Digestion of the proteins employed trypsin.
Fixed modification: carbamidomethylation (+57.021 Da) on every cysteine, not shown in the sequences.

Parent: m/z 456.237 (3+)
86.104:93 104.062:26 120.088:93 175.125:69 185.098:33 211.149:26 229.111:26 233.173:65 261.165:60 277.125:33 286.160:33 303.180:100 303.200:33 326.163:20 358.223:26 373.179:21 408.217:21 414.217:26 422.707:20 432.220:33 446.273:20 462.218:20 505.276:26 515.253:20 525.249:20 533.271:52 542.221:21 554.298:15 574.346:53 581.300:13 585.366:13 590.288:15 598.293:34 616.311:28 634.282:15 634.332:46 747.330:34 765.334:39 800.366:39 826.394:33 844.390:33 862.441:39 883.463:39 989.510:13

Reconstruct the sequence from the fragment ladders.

The precursor appears at m/z 456.237 with charge 3+; its neutral mass is 1365.689 Da.

Beginning at water plus a proton (19.018), read the y ions from the C-terminus:
y1 175.125: +156.107 = R
y2 303.180: +128.055 = Q
y3 432.220: +129.040 = E
y4 533.271: +101.051 = T
y5 634.332: +101.061 = T
y7 862.441: +228.109 = a gap that could be D + L/I, or E + V, or M + P
From the last y ion to the whole peptide (MH+): 504.26 = unidentified residues

Take a proton (1.007) as the start and read the b series from the N-terminus:
b2 261.165: +260.158 = a gap that could be F + L/I
b3 408.217: +147.052 = F
b4 505.276: +97.059 = P

Putting the steps together: <gap 260.158>FP<gap 228.109>TTEQR. This is not a full sequence.

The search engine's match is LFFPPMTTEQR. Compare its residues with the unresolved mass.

260.158 Da is LF, whose residues add up to 260.152.
228.109 Da is PM, whose residues add up to 228.093.
Its calculated mass is 1365.675 Da, and the precursor gives 1365.689.

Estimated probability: 0.99
Annotated peaks: y1 175.125, y2 303.180, y3 432.220, y4 533.271, y5 634.332, y6 765.334, y7 862.441, b2 261.165, b3 408.217, b4 505.276, y2-NH3 286.160, y3-H2O 414.217, y4-H2O 515.253, y5-H2O 616.311, y6-H2O 747.330, y7-H2O 844.390, y7-H2O(2+) 422.707, a2 233.173